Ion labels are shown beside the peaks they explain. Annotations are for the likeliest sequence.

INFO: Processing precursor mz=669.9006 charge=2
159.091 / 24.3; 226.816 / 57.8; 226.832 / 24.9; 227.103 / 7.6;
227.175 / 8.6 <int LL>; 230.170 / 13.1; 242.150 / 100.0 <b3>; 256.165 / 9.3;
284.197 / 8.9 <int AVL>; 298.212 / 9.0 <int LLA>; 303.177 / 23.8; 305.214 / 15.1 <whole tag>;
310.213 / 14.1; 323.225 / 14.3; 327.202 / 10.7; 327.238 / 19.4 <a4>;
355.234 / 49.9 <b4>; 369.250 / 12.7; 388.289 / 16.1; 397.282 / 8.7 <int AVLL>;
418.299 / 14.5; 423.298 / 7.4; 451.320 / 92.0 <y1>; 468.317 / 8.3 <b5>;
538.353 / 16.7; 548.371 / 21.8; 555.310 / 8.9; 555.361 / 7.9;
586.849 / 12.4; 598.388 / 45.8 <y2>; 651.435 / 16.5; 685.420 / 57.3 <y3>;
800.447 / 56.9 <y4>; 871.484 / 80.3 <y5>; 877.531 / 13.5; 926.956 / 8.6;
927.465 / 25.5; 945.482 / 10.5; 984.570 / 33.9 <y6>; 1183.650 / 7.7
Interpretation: AAVLLADSFK[TMTpro]
Probability: 99%
Other candidates: none in contention
Chemical formula: C56[13C]7H104N12[15N]2O17
Monoisotopic mass: 1337.7879 Da
Error: -1.0 ppm
Observed mass: 1337.787 Da
Order not fixed by the main ion series: A1-V3

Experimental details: Peptides were generated by digestion with trypsin. Recorded on Orbitrap Fusion Lumos.